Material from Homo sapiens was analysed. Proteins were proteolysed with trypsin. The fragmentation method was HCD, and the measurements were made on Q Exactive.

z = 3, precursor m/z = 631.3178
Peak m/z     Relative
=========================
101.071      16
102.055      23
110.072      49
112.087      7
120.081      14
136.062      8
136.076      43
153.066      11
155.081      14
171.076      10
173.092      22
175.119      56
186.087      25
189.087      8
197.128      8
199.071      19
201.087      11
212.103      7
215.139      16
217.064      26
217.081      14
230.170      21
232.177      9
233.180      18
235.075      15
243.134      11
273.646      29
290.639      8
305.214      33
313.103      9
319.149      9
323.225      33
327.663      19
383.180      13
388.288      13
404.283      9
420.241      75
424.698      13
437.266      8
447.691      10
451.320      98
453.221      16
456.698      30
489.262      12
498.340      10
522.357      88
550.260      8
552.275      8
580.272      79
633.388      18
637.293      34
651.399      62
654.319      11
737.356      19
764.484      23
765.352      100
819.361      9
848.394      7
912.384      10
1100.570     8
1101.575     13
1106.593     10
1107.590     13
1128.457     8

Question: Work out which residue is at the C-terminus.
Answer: The residue is lysine (K).

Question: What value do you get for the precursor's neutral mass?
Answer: Multiplying (m/z − 1.00728) by 3 gives a neutral mass of 1890.932 Da.

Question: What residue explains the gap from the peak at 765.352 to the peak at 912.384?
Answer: Difference 147.032, in line with methionine (M) with oxidation (residue mass 147.035).

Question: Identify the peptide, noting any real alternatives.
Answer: (+304.21)-NC(+57.02)GEM(+15.99)SEIEAK(+304.21) (almost certain, 99%)

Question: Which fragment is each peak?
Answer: 102.055 is imm E | 305.214 is cleaved tag | 451.320 is y1 | 522.357 is y2 | 633.388 is y3-H2O | 651.399 is y3 | 737.356 is a4 | 764.484 is y4 | 765.352 is b4 | 848.394 is b5-CH4SO | 912.384 is b5 | 1128.457 is b7